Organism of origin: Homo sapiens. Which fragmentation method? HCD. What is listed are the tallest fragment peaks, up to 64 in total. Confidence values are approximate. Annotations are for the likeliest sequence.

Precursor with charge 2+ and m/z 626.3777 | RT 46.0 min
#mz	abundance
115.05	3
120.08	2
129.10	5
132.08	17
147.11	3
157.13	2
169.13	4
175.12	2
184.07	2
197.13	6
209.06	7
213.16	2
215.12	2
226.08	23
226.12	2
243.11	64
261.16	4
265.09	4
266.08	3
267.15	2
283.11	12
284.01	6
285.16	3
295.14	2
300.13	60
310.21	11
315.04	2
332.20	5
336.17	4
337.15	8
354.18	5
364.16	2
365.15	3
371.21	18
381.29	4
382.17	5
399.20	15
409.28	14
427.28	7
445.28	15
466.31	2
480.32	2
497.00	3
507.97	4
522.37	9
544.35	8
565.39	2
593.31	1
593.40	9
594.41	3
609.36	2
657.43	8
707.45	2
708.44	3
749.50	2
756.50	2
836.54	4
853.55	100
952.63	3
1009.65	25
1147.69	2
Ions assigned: 147.11: y1+ | 261.16: y2+ | 332.20: y3+ | 445.28: y4+ | 544.35: y5+ | 657.43: y6+ | 756.50: y7+ | 853.55: y8+ | 427.28: y8++ | 952.63: y9+ | 1009.65: y10+ | 243.11: b2+ | 300.13: b3+ | 399.20: b4+ | 129.10: y1-H2O+ | 226.08: b2-NH3+ | 283.11: b3-NH3+ | 382.17: b4-NH3+ | 215.12: a2+ | 371.21: a4+ | 169.13: internal VP-CO | 197.13: internal VP | 213.16: internal VL | 285.16: internal QGV | 310.21: internal PVL | 409.28: internal VPVL | 522.37: internal PVLVL | 593.40: internal PVLVLA
Best candidate: NQGVPVLVLANK (confidence 99%)
PTMs: none | Chemical formula: C56H98N16O16 | Calculated monoisotopic mass: 1250.7347 Da | Precursor mass error: +4.9 ppm | Protein match: ADP-ribosylation factor-like protein 4D (ARL4D, P49703) | Residues: 125-136 | Organism: Homo sapiens | Precursor neutral mass: 1250.741 Da